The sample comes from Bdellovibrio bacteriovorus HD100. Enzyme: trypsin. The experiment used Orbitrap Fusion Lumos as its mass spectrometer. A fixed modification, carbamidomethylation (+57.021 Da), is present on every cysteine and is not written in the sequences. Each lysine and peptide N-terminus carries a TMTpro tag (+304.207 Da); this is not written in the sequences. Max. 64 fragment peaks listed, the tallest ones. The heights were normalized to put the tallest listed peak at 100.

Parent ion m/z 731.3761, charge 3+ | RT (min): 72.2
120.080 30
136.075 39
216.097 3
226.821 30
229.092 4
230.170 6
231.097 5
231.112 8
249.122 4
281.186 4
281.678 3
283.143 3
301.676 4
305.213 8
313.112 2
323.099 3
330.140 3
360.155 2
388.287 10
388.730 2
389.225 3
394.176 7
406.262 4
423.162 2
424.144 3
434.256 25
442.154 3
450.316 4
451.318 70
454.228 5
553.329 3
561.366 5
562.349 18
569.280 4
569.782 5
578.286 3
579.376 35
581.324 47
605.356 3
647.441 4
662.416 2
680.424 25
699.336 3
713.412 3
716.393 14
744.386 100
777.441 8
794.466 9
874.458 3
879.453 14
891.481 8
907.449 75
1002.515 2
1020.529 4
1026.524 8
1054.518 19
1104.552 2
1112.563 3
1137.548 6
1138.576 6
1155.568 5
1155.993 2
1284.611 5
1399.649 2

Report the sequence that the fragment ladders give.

For the precursor at m/z 731.3761 in charge state 3+, the neutral mass is 2191.106 Da.

Reading the y ions from the C-terminus, with water plus a proton (19.018) as the start:
y1 451.318: +432.300 = K(+304.21)
y2 579.376: +128.058 = Q
y3 680.424: +101.048 = T
y4 794.466: +114.042 = N
The gap from the last y ion to the whole peptide (MH+) is 1397.65, which corresponds to a gap, left open

b ladder as read from the N-terminus, with a proton (1.007) as the base:
b1 434.256: +433.249 = E with the terminal +304.21
b2 581.324: +147.068 = F
b3 744.386: +163.062 = Y
b4 907.449: +163.063 = Y
b5 1054.518: +147.069 = F
b6 1155.568: +101.050 = T
b7 1284.611: +129.043 = E

From b 1284.611, y 794.466 and the neutral mass: 114.04 = N

The peptide in the match is EFYYFTENNTQK, at 2191.108 Da by calculation.

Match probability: 99%
Ion assignments: 120.080 imm F; 136.075 imm Y; 216.097 internal NT; 229.092 internal NN; 231.097 internal TE; 231.112 internal FT-H2O; 249.122 internal FT; 281.678 y2-NH3++; 305.213 tag ion; 330.140 internal NNT; 388.730 y4-H2O++; 389.225 y4-NH3++; 406.262 a1; 434.256 b1; 451.318 y1; 553.329 a2; 561.366 y2-H2O; 562.349 y2-NH3; 579.376 y2; 581.324 b2; 662.416 y3-H2O; 680.424 y3; 716.393 a3; 744.386 b3; 777.441 y4-NH3; 794.466 y4; 879.453 a4; 891.481 y5-NH3; 907.449 b4; 1020.529 y6-NH3; 1026.524 a5; 1054.518 b5; 1137.548 b6-H2O; 1155.568 b6; 1284.611 b7